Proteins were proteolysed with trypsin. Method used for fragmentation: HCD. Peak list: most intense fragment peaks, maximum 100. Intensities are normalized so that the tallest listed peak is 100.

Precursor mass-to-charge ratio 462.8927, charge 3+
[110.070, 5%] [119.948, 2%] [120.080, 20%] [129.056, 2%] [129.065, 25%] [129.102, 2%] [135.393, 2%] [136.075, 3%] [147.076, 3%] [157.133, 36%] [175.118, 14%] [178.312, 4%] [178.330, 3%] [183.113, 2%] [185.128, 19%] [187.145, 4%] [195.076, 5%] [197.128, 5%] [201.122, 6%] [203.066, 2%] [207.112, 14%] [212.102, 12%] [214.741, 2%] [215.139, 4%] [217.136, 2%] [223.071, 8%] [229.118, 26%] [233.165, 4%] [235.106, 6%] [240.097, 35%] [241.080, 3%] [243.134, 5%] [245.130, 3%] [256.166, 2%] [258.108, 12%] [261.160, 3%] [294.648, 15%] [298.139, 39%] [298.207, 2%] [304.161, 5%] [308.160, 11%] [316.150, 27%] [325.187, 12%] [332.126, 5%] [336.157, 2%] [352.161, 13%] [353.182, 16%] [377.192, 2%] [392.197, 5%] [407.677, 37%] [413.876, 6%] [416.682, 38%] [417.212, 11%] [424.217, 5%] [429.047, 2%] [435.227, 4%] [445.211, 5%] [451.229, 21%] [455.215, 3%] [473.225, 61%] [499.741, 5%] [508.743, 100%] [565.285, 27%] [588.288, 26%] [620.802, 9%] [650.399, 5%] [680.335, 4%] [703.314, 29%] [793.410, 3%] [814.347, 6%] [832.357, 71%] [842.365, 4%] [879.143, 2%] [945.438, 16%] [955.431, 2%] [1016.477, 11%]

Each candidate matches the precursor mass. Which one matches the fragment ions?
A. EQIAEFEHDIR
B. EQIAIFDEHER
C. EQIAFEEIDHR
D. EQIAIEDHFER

(D)
Matched b and y fragment ions: 7 for A, 10 for B, 7 for C and 15 for D.

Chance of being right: 99%
Interpreted peaks: imm. H 110.070; imm. F 120.080; int. IA-CO 157.133; y1 175.118; int. IA 185.128; int. IE-CO 215.139; b2-H2O 240.097; b2-NH3 241.080; int. IE 243.134; b2 258.108; y4^2 294.648; y2 304.161; y5^2 352.161; b3-H2O 353.182; y9^3 377.192; y6-H2O^2 407.677; y6^2 416.682; b4-H2O 424.217; y3 451.229; y7^2 473.225; y8-H2O^2 499.741; y8^2 508.743; y9^2 565.285; y4 588.288; y10-NH3^2 620.802; y5 703.314; y6-H2O 814.347; y6 832.357; y7 945.438; y8 1016.477